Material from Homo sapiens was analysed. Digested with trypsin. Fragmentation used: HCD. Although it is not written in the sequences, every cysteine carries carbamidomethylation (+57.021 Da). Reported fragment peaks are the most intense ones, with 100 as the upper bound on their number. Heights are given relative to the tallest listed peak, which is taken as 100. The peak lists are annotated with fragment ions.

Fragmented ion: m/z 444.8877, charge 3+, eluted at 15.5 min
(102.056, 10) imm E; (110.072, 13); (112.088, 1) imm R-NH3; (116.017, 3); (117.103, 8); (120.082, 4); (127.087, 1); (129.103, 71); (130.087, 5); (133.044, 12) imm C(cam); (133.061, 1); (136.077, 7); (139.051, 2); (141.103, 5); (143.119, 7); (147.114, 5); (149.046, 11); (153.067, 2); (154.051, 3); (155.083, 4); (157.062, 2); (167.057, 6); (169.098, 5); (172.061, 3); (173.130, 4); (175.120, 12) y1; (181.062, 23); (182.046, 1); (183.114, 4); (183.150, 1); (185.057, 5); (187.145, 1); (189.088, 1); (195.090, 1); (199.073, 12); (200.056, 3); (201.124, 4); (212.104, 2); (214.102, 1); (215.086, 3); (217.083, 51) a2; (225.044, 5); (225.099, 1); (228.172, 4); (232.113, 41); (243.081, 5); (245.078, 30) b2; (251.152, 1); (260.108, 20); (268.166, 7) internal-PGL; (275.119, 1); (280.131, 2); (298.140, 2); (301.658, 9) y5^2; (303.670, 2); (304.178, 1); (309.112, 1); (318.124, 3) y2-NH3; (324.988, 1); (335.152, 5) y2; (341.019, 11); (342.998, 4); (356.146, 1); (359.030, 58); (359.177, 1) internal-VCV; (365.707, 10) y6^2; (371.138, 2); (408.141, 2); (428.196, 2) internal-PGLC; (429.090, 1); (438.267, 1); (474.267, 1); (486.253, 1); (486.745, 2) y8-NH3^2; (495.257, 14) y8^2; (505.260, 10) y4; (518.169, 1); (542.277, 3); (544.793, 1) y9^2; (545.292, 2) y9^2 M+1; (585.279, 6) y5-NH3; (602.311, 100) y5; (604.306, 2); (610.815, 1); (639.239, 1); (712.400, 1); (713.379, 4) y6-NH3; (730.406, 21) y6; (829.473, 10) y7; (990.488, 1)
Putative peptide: DEVCVKPGLCR [secure, 99%]
Molecular formula: C54H93N17O18S2
Precursor error: +6.5 ppm
Matched intensity: 44%
Organism: Homo sapiens
Order taken from the database: D1-E2, G8-L9